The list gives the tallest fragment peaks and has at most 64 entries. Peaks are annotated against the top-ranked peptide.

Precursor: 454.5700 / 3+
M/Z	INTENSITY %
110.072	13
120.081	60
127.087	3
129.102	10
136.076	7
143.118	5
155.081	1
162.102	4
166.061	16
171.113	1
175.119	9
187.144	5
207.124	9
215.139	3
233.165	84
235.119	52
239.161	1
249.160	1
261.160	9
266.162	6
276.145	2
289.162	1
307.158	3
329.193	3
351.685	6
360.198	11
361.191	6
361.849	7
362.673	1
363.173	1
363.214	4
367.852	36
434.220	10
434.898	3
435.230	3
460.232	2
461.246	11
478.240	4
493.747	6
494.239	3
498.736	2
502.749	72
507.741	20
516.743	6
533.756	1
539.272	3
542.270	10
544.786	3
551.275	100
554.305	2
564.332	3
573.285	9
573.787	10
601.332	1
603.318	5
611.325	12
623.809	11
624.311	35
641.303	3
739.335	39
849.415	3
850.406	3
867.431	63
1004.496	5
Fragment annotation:
- 110.072: imm H
- 120.081: imm F
- 136.076: imm Y
- 175.119: y1
- 207.124: internal-PH-CO
- 233.165: a2
- 235.119: internal-PH
- 261.160: b2
- 266.162: internal-HK
- 289.162: y2
- 360.198: y3
- 363.214: internal-PHK
- 367.852: y9³⁺
- 434.220: y7²⁺
- 461.246: y4
- 478.240: internal-PHKD
- 493.747: y8-H2O²⁺
- 494.239: y8-NH3²⁺
- 502.749: y8²⁺
- 542.270: y9-H2O²⁺
- 551.275: y9²⁺
- 624.311: y5
- 641.303: internal-PHKDY
- 739.335: y6
- 849.415: y7-H2O
- 850.406: y7-NH3
- 867.431: y7
- 1004.496: y8
Candidate: FIPHKDYTANR
Probability correct: 99%
Formula: C62H92N18O17
Theoretical neutral mass: 1360.6888 Da
Mass error: -0.4 ppm
Intensity explained: 79%
Protein match: Mini-chromosome maintenance complex-binding protein (MCMBP, Q9BTE3)
Precursor neutral mass: 1360.688 Da
Order not shown by the fragments: F1-I2

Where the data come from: Source species: Homo sapiens. Peptides were produced with trypsin as the protease. These are HCD spectra.